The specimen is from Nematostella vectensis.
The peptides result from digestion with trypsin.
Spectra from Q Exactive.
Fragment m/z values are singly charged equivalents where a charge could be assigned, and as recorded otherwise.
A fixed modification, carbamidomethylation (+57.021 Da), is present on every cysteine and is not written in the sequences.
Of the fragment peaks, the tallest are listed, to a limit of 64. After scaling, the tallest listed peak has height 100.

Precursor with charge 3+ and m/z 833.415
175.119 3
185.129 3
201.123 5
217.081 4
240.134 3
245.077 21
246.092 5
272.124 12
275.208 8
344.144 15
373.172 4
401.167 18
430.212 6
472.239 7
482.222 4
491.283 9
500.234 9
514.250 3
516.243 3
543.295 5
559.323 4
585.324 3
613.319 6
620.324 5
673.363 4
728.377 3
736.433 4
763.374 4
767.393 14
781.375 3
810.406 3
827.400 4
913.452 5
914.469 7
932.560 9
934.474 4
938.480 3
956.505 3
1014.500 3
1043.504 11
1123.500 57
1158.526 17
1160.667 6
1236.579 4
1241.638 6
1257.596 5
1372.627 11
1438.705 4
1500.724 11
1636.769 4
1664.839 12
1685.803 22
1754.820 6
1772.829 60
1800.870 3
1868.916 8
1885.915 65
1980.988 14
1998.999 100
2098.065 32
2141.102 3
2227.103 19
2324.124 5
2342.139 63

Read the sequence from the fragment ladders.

The uncharged mass of the precursor at m/z 833.415 (3+) is 2497.223 Da.

Stepping through the y ions from the C-terminus, beginning from water plus a proton (19.018):
y2 275.208: +256.190 = a gap consistent with K + K
y4 491.283: +216.075 = possibly D + T, or E + S (order not shown)
y5 620.324: +129.041 = E
y6 767.393: +147.069 = F
y7 914.469: +147.076 = F
y8 1043.504: +129.035 = E
y9 1158.526: +115.022 = D
y10 1257.596: +99.070 = V
y11 1372.627: +115.031 = D
y12 1500.724: +128.097 = K
y14 1685.803: +185.079 = possibly A + N, or G + Q (order not shown)
y15 1772.829: +87.026 = S
y16 1885.915: +113.086 = L/I
y17 1998.999: +113.084 = L/I
y18 2098.065: +99.066 = V
y19 2227.103: +129.038 = E
y20 2342.139: +115.036 = D
From the last y ion to the whole peptide (MH+): 156.09 = possibly R, or G + V (order not shown)

b-ion ladder, read starting at the N-terminus, from a single proton (1.007):
b? 272.124: +271.117 = possibly D + R (order not shown)
b? 401.167: +129.043 = E
b? 500.234: +99.067 = V
b? 613.319: +113.085 = L/I
b? 1241.638: +628.319 = a gap (residues unknown)

These steps get as far as <gap 156.09>DEVLLS<gap 185.079>KDVDEFFE<gap 216.075><gap 256.190>, leaving the gaps open. Any L could be I.

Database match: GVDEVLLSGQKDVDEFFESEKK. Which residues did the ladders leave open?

156.09: GV, 156.090 by calculation
185.079: GQ, 185.080 by calculation
216.075: SE, 216.075 by calculation
256.190: KK, 256.190 by calculation
Peptide mass: 2497.222 Da (calculated).

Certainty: 0.99
Matched peaks:
| m/z | ion |
|---|---|
| 201.123 | int LS |
| 217.081 | int ES |
| 245.077 | int DE |
| 272.124 | b3 |
| 275.208 | y2 |
| 344.144 | int VDE |
| 373.172 | a4 |
| 401.167 | b4 |
| 472.239 | a5 |
| 482.222 | b5-H2O |
| 491.283 | y4 |
| 500.234 | b5 |
| 585.324 | a6 |
| 613.319 | b6 |
| 620.324 | y5 |
| 728.377 | b14²⁺ |
| 767.393 | y6 |
| 914.469 | y7 |
| 1043.504 | y8 |
| 1158.526 | y9 |
| 1241.638 | b12 |
| 1257.596 | y10 |
| 1372.627 | y11 |
| 1438.705 | b14-NH3 |
| 1500.724 | y12 |
| 1685.803 | y14 |
| 1754.820 | y15-H2O |
| 1772.829 | y15 |
| 1885.915 | y16 |
| 1980.988 | y17-H2O |
| 1998.999 | y17 |
| 2098.065 | y18 |
| 2227.103 | y19 |
| 2324.124 | y20-H2O |
| 2342.139 | y20 |